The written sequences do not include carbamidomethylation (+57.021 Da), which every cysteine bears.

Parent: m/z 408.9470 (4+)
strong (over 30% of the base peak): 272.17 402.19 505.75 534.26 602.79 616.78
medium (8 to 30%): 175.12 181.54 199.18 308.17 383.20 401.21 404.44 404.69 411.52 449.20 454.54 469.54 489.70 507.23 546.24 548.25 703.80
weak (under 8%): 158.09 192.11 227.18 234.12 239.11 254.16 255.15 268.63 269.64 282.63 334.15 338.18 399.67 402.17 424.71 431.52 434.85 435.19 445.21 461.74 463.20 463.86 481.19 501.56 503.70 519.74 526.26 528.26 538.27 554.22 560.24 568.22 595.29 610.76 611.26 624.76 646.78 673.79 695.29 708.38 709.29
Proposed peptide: no confident match

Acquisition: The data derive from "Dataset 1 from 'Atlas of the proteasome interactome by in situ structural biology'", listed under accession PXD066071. The origin of the sample is Homo sapiens. Protein digestion was performed with trypsin. The data come from Orbitrap Eclipse.